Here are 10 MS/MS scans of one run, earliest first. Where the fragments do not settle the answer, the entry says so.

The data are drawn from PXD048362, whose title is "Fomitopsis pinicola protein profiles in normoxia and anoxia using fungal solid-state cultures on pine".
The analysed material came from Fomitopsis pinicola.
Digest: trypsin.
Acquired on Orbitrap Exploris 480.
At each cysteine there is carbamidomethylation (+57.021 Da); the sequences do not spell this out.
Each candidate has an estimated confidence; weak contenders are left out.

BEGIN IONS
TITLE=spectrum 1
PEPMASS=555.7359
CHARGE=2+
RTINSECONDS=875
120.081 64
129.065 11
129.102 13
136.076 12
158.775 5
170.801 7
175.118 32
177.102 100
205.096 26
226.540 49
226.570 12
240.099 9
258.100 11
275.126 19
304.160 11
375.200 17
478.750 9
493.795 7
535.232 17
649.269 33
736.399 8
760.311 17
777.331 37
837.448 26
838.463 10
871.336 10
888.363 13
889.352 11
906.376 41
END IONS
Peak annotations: [(175.12, "y1 +R"), (304.16, "y2 +E"), (375.20, "y3 +A"), (535.23, "y4 +C"), (649.27, "y5 +N"), (777.33, "y6 +Q"), (906.38, "y7 +E"), (205.10, "b2 +GF"), (760.31, "y6-NH3"), (888.36, "y7-H2O"), (889.35, "y7-NH3"), (177.10, "a2"), (120.08, "Imm-F")]
Peptide: GFEQNCAER
Posterior probability: 99%
PTMs: only the fixed ones
Chemical formula: C44H67N15O17S
Calculated monoisotopic mass: 1109.4560 Da
Cleavages seen: 7 of 8
Protein: alcohol dehydrogenase (FOMPIDRAFT_1032108, S8FFE8)
Order not shown by the fragments: G1-F2

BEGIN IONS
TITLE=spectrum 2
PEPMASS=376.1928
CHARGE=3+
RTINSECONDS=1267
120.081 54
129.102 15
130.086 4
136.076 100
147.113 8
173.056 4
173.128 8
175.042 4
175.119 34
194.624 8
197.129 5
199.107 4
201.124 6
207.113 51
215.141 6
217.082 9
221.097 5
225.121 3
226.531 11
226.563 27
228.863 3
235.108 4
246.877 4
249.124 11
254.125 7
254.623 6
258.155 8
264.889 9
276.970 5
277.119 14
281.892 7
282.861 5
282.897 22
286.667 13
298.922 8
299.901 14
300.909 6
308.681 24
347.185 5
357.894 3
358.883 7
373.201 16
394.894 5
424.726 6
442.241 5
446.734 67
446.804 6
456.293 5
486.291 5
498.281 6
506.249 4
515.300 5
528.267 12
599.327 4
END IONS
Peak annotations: [(175.12, "y1 +R"), (515.30, "y4 +PSR"), (258.16, "y4^2"), (308.68, "y5^2 +T"), (373.20, "y6^2 +E"), (446.73, "y7^2 +F"), (528.27, "y8^2 +Y"), (235.11, "b2 +AY"), (498.28, "y4-NH3"), (599.33, "y5-NH3"), (207.11, "a2"), (199.11, "internal TP"), (249.12, "internal FE-CO"), (277.12, "internal FE"), (442.24, "internal TPSR"), (120.08, "Imm-F"), (136.08, "Imm-Y")]
Peptide: AYFETPSRR
Posterior probability: 99%
PTMs: none
Chemical formula: C50H75N15O15
Calculated monoisotopic mass: 1125.5567 Da
Cleavages seen: 6 of 8
Protein: Eukaryotic peptide chain release factor GTP-binding subunit (FOMPIDRAFT_1035273, S8EHD3)
Order not shown by the fragments: P6-R8

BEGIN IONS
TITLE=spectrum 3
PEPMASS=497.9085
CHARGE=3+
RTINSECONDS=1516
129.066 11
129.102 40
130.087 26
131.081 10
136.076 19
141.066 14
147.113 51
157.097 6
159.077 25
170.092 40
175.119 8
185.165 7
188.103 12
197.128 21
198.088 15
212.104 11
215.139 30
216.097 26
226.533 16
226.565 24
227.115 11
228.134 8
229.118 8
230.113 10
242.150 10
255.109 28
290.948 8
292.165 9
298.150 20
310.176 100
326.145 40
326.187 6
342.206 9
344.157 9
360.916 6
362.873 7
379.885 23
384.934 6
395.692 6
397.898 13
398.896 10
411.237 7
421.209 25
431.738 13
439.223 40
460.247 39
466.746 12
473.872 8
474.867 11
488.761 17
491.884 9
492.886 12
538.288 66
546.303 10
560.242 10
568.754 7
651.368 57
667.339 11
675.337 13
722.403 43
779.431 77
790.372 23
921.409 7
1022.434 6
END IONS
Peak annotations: [(147.11, "y1 +K"), (546.30, "y5"), (675.34, "y6 +E"), (790.37, "y7 +D"), (395.69, "y7^2"), (921.41, "y8 +M"), (568.75, "y10^2 +NT"), (129.10, "y1-H2O"), (130.09, "y1-NH3"), (560.24, "y10-NH3^2"), (215.14, "a2")]
Peptide: EILNTMDEGEGRK
Posterior probability: 90%
PTMs: none
Chemical formula: C60H102N18O24S
Calculated monoisotopic mass: 1490.7035 Da
Cleavages seen: 6 of 12
Protein: NADP-dependent oxidoreductase domain-containing protein (FOMPIDRAFT_1021762, S8G2E3)
Order not shown by the fragments: E1-L3, N4-T5, G9-R12
Another precursor seems to contribute: GGTGAIVEYK (2+), giving b3 216.10, y2 310.18, b5 344.16, y4 538.29, y5 651.37, y7 779.43

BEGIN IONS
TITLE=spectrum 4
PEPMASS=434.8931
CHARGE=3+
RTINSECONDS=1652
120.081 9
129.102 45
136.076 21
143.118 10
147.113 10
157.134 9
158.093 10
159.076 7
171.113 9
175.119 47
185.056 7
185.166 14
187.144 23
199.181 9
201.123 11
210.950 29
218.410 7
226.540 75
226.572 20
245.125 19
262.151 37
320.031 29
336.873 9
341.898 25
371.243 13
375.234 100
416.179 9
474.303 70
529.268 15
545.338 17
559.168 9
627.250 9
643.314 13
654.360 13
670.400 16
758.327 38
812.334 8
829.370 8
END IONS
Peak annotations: [(175.12, "y1 +R"), (262.15, "y2 +S"), (375.23, "y3 +I"), (474.30, "y4 +V"), (545.34, "y5 +A"), (416.18, "b4"), (529.27, "b5 +I"), (643.31, "b6 +N"), (758.33, "b7 +D"), (829.37, "b8 +A"), (158.09, "y1-NH3"), (245.13, "y2-NH3"), (812.33, "b8-NH3"), (143.12, "internal GI-CO"), (171.11, "internal GI"), (201.12, "internal IS")]
Peptide: DDKGINDAVISR
Posterior probability: 99%
PTMs: none
Chemical formula: C53H91N17O21
Calculated monoisotopic mass: 1301.6575 Da
Cleavages seen: 8 of 11
Protein: 2-oxoglutarate dehydrogenase, mitochondrial (FOMPIDRAFT_130544, S8FDL0)
Order not shown by the fragments: D1-G4

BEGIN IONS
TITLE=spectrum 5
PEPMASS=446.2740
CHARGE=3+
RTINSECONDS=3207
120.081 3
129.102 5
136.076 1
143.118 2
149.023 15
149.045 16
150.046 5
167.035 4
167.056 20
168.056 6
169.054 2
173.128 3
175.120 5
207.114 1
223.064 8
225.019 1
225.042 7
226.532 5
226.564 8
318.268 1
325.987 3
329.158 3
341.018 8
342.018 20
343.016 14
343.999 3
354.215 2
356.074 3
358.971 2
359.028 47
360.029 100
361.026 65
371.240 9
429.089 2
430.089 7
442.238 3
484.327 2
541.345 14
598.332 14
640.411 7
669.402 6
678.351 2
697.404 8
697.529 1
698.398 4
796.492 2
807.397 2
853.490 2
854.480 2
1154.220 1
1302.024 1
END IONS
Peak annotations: [(175.12, "y1 +R"), (371.24, "y3 +PV"), (484.33, "y4 +I"), (541.35, "y5 +G"), (640.41, "y6 +V"), (796.49, "y8 +GV"), (329.16, "b3 +RGD"), (442.24, "b4 +I"), (598.33, "b6 +VG"), (697.40, "b7 +V"), (853.49, "b9 +VG"), (354.22, "y3-NH3"), (669.40, "a7")]
Peptide: RGDIVGVVGIPVR
Posterior probability: 90%
PTMs: none
Chemical formula: C59H105N19O16
Calculated monoisotopic mass: 1335.7987 Da
Cleavages seen: 9 of 12
Protein: Lysine--tRNA ligase (FOMPIDRAFT_1025114, S8DX32)
Order not shown by the fragments: R1-D3, P11-V12

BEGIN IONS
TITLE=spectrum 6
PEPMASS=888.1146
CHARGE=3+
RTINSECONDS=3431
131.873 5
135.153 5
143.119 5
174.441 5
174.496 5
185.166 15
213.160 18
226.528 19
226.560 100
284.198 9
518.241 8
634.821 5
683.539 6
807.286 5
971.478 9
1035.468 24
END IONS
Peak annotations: [(1035.47, "y9"), (518.24, "y9^2"), (213.16, "b2 +LV"), (284.20, "b3 +A"), (971.48, "y9-CH4SO"), (185.17, "a2")]
Peptide: LVAVTAETKYPDEPLPETAEVM(+15.99)SR
Posterior probability: 60%

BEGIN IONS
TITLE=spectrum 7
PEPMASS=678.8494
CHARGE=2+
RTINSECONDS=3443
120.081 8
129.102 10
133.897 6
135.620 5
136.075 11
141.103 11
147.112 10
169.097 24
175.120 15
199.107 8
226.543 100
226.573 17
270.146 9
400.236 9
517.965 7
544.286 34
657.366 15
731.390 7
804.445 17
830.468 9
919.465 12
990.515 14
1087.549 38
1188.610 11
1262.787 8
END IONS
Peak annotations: [(175.12, "y1 +R"), (400.24, "y3 +PQ"), (544.29, "y5 +GS"), (657.37, "y6 +L"), (804.45, "y7 +F"), (919.47, "y8 +D"), (990.52, "y9 +A"), (1087.55, "y10 +P"), (1188.61, "y11 +T"), (169.10, "b2 +AP"), (270.15, "b3 +T"), (141.10, "a2"), (199.11, "internal PT"), (120.08, "Imm-F")]
Peptide: APTPADFLGSPQR
Posterior probability: 99%
PTMs: none
Chemical formula: C60H93N17O19
Calculated monoisotopic mass: 1355.6834 Da
Cleavages seen: 9 of 12
Protein: PABS domain-containing protein (FOMPIDRAFT_1168750, S8F9P5)
Order not shown by the fragments: A1-P2, G9-S10, P11-Q12

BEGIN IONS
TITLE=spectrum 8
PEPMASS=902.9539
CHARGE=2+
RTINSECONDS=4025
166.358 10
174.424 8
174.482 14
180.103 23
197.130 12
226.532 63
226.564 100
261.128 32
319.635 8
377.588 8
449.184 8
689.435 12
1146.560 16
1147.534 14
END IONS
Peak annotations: [(1146.56, "y12"), (261.13, "b2 +LM(+15.99)"), (197.13, "b2-CH4SO")]
Peptide: LM(+15.99)LADVDAGSDTPSLVGK
Posterior probability: 60%

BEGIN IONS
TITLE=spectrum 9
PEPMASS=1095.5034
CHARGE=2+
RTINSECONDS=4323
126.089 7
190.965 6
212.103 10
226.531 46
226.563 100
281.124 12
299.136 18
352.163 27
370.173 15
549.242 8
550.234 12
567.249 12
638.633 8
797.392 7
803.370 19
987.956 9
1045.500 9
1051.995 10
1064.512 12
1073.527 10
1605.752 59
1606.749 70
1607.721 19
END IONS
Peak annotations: [(797.39, "y7"), (1045.50, "y9 +TF"), (1605.75, "y15"), (803.37, "y15^2"), (987.96, "y19^2"), (567.25, "b6-H2O"), (212.10, "internal PGG"), (1606.75, "y15 13C")]
Peptide: NTPNSAPGGSFDTFDTFSTVK
Posterior probability: 60%

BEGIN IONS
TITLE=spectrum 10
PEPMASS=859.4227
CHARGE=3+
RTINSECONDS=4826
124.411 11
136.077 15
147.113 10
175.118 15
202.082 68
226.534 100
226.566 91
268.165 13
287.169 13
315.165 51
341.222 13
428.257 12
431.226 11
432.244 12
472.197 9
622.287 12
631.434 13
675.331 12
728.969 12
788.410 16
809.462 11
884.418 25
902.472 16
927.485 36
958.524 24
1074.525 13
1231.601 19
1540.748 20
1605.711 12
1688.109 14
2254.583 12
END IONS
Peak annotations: [(147.11, "y1 +K"), (432.24, "y4 +DAV"), (675.33, "y6 +NE"), (788.41, "y7 +I"), (958.52, "y9 +GL"), (884.42, "y16^2"), (202.08, "b2 +SN"), (315.17, "b3 +L"), (428.26, "b4 +I"), (809.46, "b8"), (1540.75, "y15-CH4SO"), (287.17, "a3"), (268.17, "internal PGL"), (431.23, "internal PGLY"), (136.08, "Imm-Y")]
Peptide: SNLINPGLYPSEM(+15.99)ADGLINEDAVK
Posterior probability: 90%
PTMs: oxidation on M13
Chemical formula: C111H178N28O40S
Calculated monoisotopic mass: 2575.2476 Da
Cleavages seen: 9 of 23
Protein: NAD-binding protein (FOMPIDRAFT_152453, S8DQE6)
Order not shown by the fragments: S1-N2, N5-L8, Y9-D15, G16-L17, N19-E20, D21-V23